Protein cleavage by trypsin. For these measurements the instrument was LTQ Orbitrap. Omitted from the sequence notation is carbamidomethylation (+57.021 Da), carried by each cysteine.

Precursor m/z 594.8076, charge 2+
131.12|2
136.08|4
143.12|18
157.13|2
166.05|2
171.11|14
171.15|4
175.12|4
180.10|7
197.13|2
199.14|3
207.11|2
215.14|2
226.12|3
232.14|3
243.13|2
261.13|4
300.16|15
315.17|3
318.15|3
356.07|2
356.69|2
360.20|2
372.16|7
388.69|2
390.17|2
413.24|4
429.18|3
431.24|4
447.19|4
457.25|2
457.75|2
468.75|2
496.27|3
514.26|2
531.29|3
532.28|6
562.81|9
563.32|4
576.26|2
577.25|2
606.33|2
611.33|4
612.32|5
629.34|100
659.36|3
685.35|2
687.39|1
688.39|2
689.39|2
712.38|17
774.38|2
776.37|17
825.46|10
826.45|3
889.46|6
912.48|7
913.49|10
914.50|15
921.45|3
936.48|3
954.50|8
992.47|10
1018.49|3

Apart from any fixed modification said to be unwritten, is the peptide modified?
Yes. The peptide carries the following: oxidation on M5.

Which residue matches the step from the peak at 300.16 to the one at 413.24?
Observed 113.08, residue mass 113.08, matched to leucine or isoleucine (L/I).

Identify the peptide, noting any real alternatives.
1) GIELM[Oxidation]PTAQGR [confident]

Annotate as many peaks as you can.
629.34: y6 | 143.12: a2 | 776.37: y7 | 712.38: y7-CH4SO | 300.16: b3 | 171.11: b2 | 825.46: y8-CH4SO | 562.81: parent-CH4SO²⁺ | 954.50: y9-CH4SO | 372.16: int ELM[Oxidation]-H2O | 532.28: y5 | 889.46: y8 | 261.13: int LM[Oxidation] | 611.33: y6-H2O | 413.24: b4 | 175.12: y1 | 431.24: y4 | 1018.49: y9 | 315.17: y6²⁺ | 232.14: y2 | 388.69: y7²⁺ | 243.13: int IE | 390.17: int ELM[Oxidation] | 360.20: y3 | 215.14: int IE-CO

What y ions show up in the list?
y1, y2, y3, y4, y5, y6, y7, y8 and y9.